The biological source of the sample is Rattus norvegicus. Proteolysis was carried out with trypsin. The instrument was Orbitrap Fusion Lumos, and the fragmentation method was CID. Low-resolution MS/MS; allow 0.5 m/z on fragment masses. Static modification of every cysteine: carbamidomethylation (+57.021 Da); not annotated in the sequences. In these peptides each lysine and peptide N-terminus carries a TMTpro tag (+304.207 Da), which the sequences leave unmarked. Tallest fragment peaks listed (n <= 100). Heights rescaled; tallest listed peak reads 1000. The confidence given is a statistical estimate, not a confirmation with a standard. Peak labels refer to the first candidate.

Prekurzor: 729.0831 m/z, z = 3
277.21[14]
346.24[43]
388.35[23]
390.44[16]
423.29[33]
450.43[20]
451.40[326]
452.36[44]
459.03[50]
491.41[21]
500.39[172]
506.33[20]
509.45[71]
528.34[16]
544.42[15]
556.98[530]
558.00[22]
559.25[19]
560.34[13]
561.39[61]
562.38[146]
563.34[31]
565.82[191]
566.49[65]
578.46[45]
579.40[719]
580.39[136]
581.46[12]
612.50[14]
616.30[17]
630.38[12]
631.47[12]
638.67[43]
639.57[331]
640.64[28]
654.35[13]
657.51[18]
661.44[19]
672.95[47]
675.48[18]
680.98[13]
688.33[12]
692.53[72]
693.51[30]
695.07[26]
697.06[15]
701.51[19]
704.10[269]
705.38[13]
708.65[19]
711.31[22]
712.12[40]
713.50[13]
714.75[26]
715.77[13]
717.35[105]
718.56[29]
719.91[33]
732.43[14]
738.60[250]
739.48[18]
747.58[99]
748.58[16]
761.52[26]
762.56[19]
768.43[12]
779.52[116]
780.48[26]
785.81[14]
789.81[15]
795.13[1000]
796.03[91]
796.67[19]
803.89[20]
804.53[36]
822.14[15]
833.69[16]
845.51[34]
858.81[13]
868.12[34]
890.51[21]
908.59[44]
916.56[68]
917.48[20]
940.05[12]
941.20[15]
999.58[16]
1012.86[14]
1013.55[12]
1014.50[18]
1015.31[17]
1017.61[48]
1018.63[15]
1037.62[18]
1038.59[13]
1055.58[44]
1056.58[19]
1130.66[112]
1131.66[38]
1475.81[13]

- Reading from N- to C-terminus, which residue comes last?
  Lysine, K.

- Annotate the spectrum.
  y1 +K: 451.40
y2 +Q: 579.40
y3 +I: 692.53
y4 +S: 779.52
y5 +E: 908.59
y6 +F: 1055.58
b5: 845.51
b6 +A: 916.56
b7 +T: 1017.61
b7++: 509.45
b8 +L: 1130.66
b8++: 565.82
b9++ +F: 639.57
b10++ +E: 704.10
b11++ +S: 747.58
b13++ +IQ: 868.12
y2-H2O: 561.39
y2-NH3: 562.38
y4-H2O: 761.52
y5-H2O: 890.51
b7-H2O++: 500.39
b8-H2O++: 556.98
b10-H2O++: 695.07
b11-H2O++: 738.60
b12-H2O++: 795.13
y1 iso1: 452.36
y2-NH3 iso1: 563.34
y2 iso1: 580.39
y3 iso1: 693.51
y4 iso1: 780.48
b6 iso1: 917.48
b7 iso1: 1018.63
y6 iso1: 1056.58
b8 iso1: 1131.66

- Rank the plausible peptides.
  SNPELATLFESIQK
Confidence: confident
Other contenders: none found

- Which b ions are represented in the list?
  b5, b6, b7, b8, b9, b10, b11 and b13.

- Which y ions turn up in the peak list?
  y1, y2, y3, y4, y5 and y6.

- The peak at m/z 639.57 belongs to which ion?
  Peak m/z 639.57 -> b9++: the first 9 residues (SNPELATLF), charge 2+.